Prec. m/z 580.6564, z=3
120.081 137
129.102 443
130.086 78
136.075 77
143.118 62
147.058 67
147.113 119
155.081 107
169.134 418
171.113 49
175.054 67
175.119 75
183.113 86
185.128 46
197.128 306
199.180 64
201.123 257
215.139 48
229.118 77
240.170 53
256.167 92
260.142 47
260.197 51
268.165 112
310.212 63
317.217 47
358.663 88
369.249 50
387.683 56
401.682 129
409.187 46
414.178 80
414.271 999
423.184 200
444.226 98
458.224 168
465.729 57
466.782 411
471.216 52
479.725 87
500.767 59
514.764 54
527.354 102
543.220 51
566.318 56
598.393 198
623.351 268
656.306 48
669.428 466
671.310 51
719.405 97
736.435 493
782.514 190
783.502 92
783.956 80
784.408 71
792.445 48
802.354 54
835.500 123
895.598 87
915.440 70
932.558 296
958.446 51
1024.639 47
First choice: (+43.01)-MKEFHELIAAIPGIK (fair, 65%)
Precursor neutral mass: 1738.947 Da
What each peak is: 120.081 is immonium F, 129.102 is y1-H2O+, 130.086 is y1-NH3+, 147.058 is a1+, 147.113 is y1+, 175.054 is b1+, 256.167 is internal-IAA, 260.197 is y2+, 268.165 is internal-IPG, 317.217 is y3+, 358.663 is b5++, 369.249 is internal-LIAA, 414.178 is b3-H2O+, 414.271 is y4+, 423.184 is b6++, 471.216 is b7-NH3++, 479.725 is b7++, 527.354 is y5+, 543.220 is internal-EFHE, 598.393 is y6+, 669.428 is y7+, 719.405 is y13++, 782.514 is y8+, 895.598 is y9+, 958.446 is b7+, 1024.639 is y10+

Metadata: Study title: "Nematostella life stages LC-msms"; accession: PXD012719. The sample analysed here came from Nematostella vectensis. The sample was digested using trypsin. Fragmentation was carried out by HCD, with Q Exactive as the instrument.